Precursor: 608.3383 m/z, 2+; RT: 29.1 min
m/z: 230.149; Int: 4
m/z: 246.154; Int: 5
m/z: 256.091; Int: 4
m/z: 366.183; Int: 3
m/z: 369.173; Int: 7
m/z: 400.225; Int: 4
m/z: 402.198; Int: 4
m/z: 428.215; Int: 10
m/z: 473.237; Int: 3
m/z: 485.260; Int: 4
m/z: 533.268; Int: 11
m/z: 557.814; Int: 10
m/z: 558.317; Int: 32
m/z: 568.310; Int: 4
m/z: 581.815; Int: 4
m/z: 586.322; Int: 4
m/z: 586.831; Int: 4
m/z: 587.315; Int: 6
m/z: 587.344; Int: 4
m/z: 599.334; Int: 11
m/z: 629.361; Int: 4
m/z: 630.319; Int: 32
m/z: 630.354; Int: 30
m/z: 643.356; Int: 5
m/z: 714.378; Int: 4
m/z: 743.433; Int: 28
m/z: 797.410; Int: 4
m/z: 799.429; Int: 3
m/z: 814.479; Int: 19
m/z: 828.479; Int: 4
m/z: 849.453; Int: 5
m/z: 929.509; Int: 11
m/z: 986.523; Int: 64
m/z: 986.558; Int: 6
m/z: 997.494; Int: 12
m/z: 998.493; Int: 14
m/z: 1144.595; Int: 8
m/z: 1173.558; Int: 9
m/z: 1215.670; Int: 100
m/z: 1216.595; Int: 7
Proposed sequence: TKGDALAALEAR, firm, 99%
Molecular formula: C51H90N16O18 | Theoretical neutral mass: 1214.6619 Da | Error: +0.1 ppm | Cleavages seen: 7 of 11 | Organism: Caulobacter vibrioides | Order not shown by the fragments: A7-E10, A11-R12
Ions assigned:
y2 246.15
y6 630.35
y7 743.43
y8 814.48
y9 929.51
y10 986.52
y11++ 557.81
b2 230.15
b4 402.20
b5 473.24
b6 586.32
y10-NH3++ 485.26
b6-H2O 568.31
p-H2O++ 599.33
p 1215.67

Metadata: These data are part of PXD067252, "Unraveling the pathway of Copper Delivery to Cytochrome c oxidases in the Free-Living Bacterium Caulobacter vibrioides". The origin of the sample is Caulobacter vibrioides NA1000. Recorded for this sample: strain: NA1000; material: whole cells. The proteins underwent trypsin digestion. MS used: timsTOF Pro.